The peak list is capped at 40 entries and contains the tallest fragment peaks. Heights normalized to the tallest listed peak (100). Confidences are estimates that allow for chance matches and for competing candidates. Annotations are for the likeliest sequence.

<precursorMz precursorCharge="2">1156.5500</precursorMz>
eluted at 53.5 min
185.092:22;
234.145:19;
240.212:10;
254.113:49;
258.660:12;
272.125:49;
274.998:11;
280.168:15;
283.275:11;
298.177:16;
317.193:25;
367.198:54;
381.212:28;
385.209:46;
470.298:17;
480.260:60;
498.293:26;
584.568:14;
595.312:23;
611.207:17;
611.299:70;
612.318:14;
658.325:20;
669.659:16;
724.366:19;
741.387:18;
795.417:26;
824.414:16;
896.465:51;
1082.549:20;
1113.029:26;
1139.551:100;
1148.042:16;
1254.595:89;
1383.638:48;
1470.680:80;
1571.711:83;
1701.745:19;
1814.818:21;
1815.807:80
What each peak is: 185.092 = b2, 254.113 = b3-H2O, 272.125 = b3, 280.168 = internal PSL-H2O, 298.177 = internal PSL, 317.193 = y3, 367.198 = b4-H2O, 385.209 = b4, 470.298 = a5, 480.260 = y4, 498.293 = b5, 595.312 = b6-NH3, 611.299 = y5, 741.387 = b7, 795.417 = y7, 824.414 = b8-H2O, 896.465 = y8, 1082.549 = y9, 1113.029 = y20++, 1139.551 = y10, 1148.042 = precursor-NH3++, 1254.595 = y11, 1383.638 = y12, 1470.680 = y13, 1571.711 = y14, 1814.818 = y16, 1815.807 = b17-NH3
Suggested sequence: SPSLLNETSEN(+0.98)GWTALMYAAR
Match confidence: 99%
Competing matches: n/a
Modified residues: deamidation on N11; Chemical formula: C100H154N26O35S; Cleavages seen: 16 of 20; Taxon: Homo sapiens; Measured neutral mass: 2311.085 Da; Order not shown by the fragments: N6-E7, A15-L16, A19-R21

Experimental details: The sample was prepared from Homo sapiens. Fragmentation method: HCD.